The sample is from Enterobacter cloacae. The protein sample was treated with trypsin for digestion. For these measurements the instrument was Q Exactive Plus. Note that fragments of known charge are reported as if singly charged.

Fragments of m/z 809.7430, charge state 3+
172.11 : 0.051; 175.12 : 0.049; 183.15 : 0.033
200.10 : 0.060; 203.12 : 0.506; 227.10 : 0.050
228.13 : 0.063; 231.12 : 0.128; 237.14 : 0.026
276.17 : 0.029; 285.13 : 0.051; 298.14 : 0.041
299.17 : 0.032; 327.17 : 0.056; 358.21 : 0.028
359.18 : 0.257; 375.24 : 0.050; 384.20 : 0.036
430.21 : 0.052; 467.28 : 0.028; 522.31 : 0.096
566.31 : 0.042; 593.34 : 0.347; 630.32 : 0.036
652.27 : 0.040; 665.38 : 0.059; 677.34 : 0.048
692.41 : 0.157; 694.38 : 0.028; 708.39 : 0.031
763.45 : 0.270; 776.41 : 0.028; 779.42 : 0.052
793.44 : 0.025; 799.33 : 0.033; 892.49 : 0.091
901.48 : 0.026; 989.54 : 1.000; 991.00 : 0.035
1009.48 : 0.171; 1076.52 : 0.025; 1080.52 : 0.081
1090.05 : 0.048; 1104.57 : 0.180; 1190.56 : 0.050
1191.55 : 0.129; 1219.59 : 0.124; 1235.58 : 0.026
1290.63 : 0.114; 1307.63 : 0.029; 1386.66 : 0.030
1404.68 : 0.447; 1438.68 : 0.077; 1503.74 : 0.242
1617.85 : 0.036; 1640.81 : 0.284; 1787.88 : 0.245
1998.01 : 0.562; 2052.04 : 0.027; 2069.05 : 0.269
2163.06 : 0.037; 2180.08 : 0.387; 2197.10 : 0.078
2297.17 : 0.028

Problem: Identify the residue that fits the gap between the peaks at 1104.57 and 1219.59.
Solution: Difference 115.02, in line with aspartate (D) (residue mass 115.03).

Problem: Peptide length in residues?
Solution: 22 residues in total.

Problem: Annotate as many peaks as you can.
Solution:
mz,ion
175.12,y(1) +R
276.17,y(2) +T
375.24,y(3) +V
522.31,y(4) +F
593.34,y(5) +A
692.41,y(6) +V
763.45,y(7) +A
892.49,y(8) +E
989.54,y(9) +P
1104.57,y(10) +D
1219.59,y(11) +D
1290.63,y(12) +A
1404.68,y(13) +N
1503.74,y(14) +V
1640.81,y(15) +H
1787.88,y(16) +F
1998.01,y(18) +PI
2069.05,y(19) +A
2197.10,y(20) +Q
231.12,b(2) +MV
359.18,b(3) +Q
430.21,b(4) +A
1438.68,b(13)
358.21,y(3)-NH3
1386.66,y(13)-H2O
991.00,y(18)-NH3²⁺
2052.04,y(19)-NH3
2180.08,y(20)-NH3
1090.05,y(20)-H2O²⁺
203.12,a(2)
172.11,int QA-CO
200.10,int QA
227.10,int PE
228.13,int VQ
237.14,int HV
285.13,int FH
298.14,int PEA
299.17,int VQA
384.20,int FHV
708.39,int PIFHVN

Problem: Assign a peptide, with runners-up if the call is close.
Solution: MVQAPIFHVNADDPEAVAFVTR - very strong

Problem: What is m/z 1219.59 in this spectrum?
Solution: m/z 1219.59 is due to y(11), that is, the last 11 residues (DDPEAVAFVTR), charge 1+.